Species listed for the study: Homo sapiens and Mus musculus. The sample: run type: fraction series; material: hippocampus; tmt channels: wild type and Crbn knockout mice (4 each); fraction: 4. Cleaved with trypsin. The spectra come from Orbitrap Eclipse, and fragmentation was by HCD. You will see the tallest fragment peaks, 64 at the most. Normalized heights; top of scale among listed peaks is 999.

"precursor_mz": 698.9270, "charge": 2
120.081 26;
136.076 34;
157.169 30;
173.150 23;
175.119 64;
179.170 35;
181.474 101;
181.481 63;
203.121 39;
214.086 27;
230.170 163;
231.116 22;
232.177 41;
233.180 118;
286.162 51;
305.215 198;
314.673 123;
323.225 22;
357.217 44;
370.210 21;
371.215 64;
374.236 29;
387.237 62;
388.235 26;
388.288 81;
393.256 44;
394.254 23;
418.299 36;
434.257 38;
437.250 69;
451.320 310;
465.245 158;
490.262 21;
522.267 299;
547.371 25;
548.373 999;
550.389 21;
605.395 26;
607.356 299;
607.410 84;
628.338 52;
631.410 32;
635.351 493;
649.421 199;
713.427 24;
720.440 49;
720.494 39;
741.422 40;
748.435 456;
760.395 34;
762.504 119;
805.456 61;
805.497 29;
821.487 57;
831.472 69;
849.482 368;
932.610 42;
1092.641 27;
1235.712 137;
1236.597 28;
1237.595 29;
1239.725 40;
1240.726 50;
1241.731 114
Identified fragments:
y1 +K(tmtpro) 451.32
y2 +P 548.37
y3 +T 649.42
y4 +L 762.50
y6 +GI 932.61
b1 +(tmtpro)-C(cam) 465.25
b2 +G 522.27
b3 +I 635.35
b4 +L 748.44
b5 +T 849.48
y3-H2O 631.41
b5-H2O 831.47
a1 437.25
a3 607.36
a4 720.44
a5 821.49
tag ion 305.22
Best candidate: (tmtpro)-C(cam)GILTPK(tmtpro) (almost certain, 99%)
Mods: a TMTpro tag on the N-terminus, carbamidomethylation on C1 and a TMTpro tag on K7
Elemental formula: C50[13C]14H111N11[15N]4O16S
Calculated mass: 1395.8405 Da
Precursor error: -0.8 ppm
Bonds covered: 6 of 6
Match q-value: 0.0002